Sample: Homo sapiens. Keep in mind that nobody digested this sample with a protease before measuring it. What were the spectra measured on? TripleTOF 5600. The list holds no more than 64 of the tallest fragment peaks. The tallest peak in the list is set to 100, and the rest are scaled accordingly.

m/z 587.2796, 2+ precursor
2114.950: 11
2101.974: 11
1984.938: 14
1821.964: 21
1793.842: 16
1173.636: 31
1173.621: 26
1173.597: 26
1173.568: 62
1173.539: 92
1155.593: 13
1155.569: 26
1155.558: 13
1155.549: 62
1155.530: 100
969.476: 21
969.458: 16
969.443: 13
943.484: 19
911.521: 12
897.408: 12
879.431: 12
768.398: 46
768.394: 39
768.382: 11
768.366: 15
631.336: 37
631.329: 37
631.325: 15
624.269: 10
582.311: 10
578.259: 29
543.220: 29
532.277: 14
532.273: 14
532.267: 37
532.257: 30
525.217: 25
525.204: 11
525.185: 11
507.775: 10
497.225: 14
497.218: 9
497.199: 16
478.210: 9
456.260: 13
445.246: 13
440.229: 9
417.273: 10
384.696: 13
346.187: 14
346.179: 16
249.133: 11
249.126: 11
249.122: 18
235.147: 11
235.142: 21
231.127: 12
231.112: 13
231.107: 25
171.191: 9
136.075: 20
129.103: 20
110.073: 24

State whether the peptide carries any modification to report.
None to report.

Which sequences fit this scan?
EFEHVNGRW, 98%

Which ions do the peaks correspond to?
110.073,imm H
249.122,a2+
384.696,y6++
525.204,b4-H2O+
532.267,y4+
543.220,b4+
578.259,prec-H2O++
624.269,b5-H2O+
631.329,y5+
768.394,y6+
879.431,y7-H2O+
969.458,b8+
1173.539,prec+